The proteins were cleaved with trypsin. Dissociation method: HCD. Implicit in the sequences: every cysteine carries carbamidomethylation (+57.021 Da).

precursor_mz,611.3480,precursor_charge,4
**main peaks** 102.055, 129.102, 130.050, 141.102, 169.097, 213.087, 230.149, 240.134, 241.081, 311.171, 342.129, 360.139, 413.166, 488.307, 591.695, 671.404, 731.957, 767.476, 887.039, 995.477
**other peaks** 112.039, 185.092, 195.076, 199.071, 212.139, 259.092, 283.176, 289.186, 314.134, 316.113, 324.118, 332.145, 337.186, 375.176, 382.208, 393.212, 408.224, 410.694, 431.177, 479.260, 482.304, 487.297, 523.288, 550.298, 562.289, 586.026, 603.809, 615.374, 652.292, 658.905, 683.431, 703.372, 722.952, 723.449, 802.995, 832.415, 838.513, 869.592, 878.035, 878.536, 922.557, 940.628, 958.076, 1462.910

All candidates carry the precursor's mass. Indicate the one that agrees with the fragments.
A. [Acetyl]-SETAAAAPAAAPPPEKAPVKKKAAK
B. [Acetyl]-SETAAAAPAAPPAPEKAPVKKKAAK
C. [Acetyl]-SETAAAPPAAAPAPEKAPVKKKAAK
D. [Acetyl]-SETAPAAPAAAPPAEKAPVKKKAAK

[Acetyl]-SETAPAAPAAAPPAEKAPVKKKAAK, candidate D. In terms of matched b and y ions, the counts are 8 for A, 12 for B, 17 for C and 20 for D.

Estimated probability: 99%
Peak annotations: b3-H2O (342.13) | int(APA) (240.13) | int(AP) (169.10) | y14²⁺ (731.96) | y18²⁺ (887.04) | b4-H2O (413.17) | y1-H2O (129.10) | int(AP-CO) (141.10) | int(APAA) (311.17) | b2-H2O (241.08) | y18³⁺ (591.70) | a1 (102.06) | b3 (360.14) | b1 (130.05) | y14³⁺ (488.31) | y21³⁺ (671.40) | y15²⁺ (767.48) | y16²⁺ (803.00) | y13²⁺ (683.43) | y17²⁺ (838.51) | b2 (259.09) | y19²⁺ (922.56) | y8 (869.59) | int(PAAPAA) (479.26) | int(PAAPA) (408.22) | y19³⁺ (615.37) | b4 (431.18) | y20²⁺ (958.08) | a3 (332.15) | b7-H2O (652.29) | y14-NH3²⁺ (723.45) | int(PAAP) (337.19) | y18-H2O²⁺+i (878.54) | y14-H2O²⁺ (722.95) | y3 (289.19) | y18-H2O²⁺ (878.04) | y9 (940.63) | int(PPAEK) (523.29) | y14 (1462.91)